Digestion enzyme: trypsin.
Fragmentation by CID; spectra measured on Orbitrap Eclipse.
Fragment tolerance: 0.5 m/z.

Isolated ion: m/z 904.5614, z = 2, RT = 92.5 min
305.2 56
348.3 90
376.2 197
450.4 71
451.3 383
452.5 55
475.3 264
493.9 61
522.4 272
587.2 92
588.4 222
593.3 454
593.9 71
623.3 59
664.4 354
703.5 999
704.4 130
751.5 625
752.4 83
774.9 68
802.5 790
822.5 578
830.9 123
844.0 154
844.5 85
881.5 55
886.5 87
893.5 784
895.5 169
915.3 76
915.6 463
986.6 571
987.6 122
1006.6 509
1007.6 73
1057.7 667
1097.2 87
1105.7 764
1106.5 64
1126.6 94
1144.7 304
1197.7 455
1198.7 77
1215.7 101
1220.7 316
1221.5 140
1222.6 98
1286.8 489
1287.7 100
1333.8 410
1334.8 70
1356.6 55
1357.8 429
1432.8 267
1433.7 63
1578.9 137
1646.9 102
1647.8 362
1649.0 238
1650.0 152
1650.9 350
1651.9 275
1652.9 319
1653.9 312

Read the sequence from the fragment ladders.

A precursor at m/z 904.5614 with charge 2+ means a neutral mass of 1807.108 Da.

y ladder from the C-terminus, baseline water + proton = 19.018:
y1 451.3: +432.3 = K(+304.21)
y2 522.4: +71.1 = A
y3 593.3: +70.9 = A
y4 664.4: +71.1 = A
y5 751.5: +87.1 = S
y6 822.5: +71.0 = A
y7 893.5: +71.0 = A
y8 1006.6: +113.1 = L/I
y9 1105.7: +99.1 = V
y10 1220.7: +115.0 = D
y11 1333.8: +113.1 = L/I
y12 1432.8: +99.0 = V
Delta (MH+ - last y): 375.3 = A with the terminal +304.21

b ions in order from the N-terminus, measured from a proton (1.007):
b1 376.2: +375.2 = A with the terminal +304.21
b2 475.3: +99.1 = V
b3 588.4: +113.1 = L/I
b4 703.5: +115.1 = D
b5 802.5: +99.0 = V
b6 915.6: +113.1 = L/I
b7 986.6: +71.0 = A
b8 1057.7: +71.1 = A
b9 1144.7: +87.0 = S
b10 1215.7: +71.0 = A
b11 1286.8: +71.1 = A
b12 1357.8: +71.0 = A
What is left from the last b ion to MH+ less water: 432.3 = K(+304.21)

Matched to [TMTpro]-AVLDVIAASAAAK[TMTpro], 1807.106 Da calc. Caveat: nothing in these steps tells L from I.

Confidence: almost certain
Peaks accounted for: 451.3 (y1), 522.4 (y2), 593.3 (y3), 664.4 (y4), 751.5 (y5), 822.5 (y6), 893.5 (y7), 1006.6 (y8), 1105.7 (y9), 1220.7 (y10), 1333.8 (y11), 1432.8 (y12), 376.2 (b1), 475.3 (b2), 588.4 (b3), 703.5 (b4), 802.5 (b5), 915.6 (b6), 986.6 (b7), 1057.7 (b8), 1144.7 (b9), 1215.7 (b10), 1286.8 (b11), 1357.8 (b12), 1126.6 (b9-H2O), 1197.7 (b10-H2O), 348.3 (a1), 895.5 (prec-H2O++), 452.5 (y1 M+1), 704.4 (b4 M+1), 752.4 (y5 M+1), 987.6 (b7 M+1), 1007.6 (y8 M+1), 1106.5 (y9 M+1), 1198.7 (b10-H2O M+1), 1287.7 (b11 M+1), 1334.8 (y11 M+1), 1433.7 (y12 M+1)